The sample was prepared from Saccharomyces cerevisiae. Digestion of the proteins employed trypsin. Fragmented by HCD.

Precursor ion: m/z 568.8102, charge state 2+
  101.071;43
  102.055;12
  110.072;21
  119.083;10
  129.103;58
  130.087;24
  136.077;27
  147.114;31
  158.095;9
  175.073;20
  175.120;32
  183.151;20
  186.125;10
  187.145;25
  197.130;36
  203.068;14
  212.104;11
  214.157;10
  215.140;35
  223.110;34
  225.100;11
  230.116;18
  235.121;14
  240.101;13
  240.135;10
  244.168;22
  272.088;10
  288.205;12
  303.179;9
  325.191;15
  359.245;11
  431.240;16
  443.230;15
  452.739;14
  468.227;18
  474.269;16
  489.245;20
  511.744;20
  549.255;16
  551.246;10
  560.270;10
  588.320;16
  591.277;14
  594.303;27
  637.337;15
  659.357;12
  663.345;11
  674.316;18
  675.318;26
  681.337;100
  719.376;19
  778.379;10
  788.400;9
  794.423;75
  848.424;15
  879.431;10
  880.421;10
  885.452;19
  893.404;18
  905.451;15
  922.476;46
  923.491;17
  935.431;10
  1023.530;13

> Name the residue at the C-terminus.
R = arginine.

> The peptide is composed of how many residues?
9 amino acid residues.

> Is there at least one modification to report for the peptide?
No reportable modification.

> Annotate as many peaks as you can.
175.120 y1 +R, 303.179 y2 +Q, 431.240 y3 +Q, 594.303 y4 +Y, 681.337 y5 +S, 794.423 y6 +L, 922.476 y7 +Q, 1023.530 y8 +T, 215.140 b2 +LT, 158.095 y1-NH3, 905.451 y7-NH3, 452.739 y7-H2O 2+, 197.130 b2-H2O, 325.191 b3-H2O, 187.145 a2, 101.071 imm Q, 136.077 imm Y

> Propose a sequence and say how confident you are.
LTQLSYQQR
Confidence in the match: 0.99